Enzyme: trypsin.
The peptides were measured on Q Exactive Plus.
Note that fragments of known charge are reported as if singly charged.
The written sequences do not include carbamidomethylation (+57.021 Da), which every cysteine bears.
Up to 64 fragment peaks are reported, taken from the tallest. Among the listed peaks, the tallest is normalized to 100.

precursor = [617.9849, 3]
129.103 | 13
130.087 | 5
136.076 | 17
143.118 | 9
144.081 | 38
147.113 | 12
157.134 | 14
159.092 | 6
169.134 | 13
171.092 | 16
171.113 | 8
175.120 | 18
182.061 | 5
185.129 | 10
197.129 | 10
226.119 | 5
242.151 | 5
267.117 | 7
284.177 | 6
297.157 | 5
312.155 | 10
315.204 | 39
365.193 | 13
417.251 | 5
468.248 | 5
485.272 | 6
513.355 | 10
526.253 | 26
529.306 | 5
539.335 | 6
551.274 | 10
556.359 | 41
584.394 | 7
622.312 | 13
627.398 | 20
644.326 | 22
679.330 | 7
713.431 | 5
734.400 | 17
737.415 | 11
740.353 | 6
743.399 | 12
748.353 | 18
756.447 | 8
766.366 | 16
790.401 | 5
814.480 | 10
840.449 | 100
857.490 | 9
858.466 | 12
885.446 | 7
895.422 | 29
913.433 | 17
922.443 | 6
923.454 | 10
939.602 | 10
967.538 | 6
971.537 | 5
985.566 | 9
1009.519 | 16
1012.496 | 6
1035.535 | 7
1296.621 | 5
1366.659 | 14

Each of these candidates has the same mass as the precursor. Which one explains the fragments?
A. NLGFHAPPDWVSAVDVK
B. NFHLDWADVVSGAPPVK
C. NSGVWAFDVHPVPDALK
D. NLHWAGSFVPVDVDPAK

D, namely NLHWAGSFVPVDVDPAK. The b and y ion matches total 1 for A, 1 for B, 1 for C and 13 for D.

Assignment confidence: firm, 99%
Assignments: y1 at 147.113, y3 at 315.204, y5 at 529.306, y6 at 644.326, y7 at 743.399, y8 at 840.449, b3 at 365.193, b4 at 551.274, b5 at 622.312, b6 at 679.330, b7 at 766.366, b8 at 913.433, b9 at 1012.496, y1-H2O at 129.103, y1-NH3 at 130.087, b7-H2O at 748.353, b8-H2O at 895.422, a8 at 885.446, int. PVD at 312.155, int. PVDVD at 526.253, W immonium at 159.092